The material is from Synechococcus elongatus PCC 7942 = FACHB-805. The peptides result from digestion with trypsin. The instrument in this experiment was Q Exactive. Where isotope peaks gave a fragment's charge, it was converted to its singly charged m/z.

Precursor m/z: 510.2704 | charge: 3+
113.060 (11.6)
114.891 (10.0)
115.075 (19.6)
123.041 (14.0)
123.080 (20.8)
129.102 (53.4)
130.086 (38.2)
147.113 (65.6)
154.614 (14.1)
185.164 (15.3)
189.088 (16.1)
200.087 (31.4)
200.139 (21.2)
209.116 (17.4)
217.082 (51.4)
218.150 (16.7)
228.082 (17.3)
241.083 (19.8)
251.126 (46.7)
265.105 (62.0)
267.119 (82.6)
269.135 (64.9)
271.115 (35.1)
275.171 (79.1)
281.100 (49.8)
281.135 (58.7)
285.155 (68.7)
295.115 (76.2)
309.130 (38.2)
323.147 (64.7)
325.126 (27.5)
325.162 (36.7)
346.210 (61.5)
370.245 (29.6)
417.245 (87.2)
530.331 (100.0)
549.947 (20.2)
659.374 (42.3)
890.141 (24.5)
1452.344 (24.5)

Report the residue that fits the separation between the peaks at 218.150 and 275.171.
The residue matching the gap of 57.021 is glycine (G), residue mass 57.021.

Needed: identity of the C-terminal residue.
Lysine (K).

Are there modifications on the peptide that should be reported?
No, none to report.

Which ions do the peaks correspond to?
147.113 is y1 +K, 218.150 is y2 +A, 275.171 is y3 +G, 346.210 is y4 +A, 417.245 is y5 +A, 530.331 is y6 +L, 659.374 is y7 +E, 285.155 is b3 +LGN, 129.102 is y1-H2O, 130.086 is y1-NH3, 200.139 is y2-H2O

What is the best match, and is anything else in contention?
1. LGNLQEGASELAAGAK	high

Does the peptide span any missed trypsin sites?
The peptide contains none.

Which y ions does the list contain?
y1, y2, y3, y4, y5, y6 and y7.

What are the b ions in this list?
b3.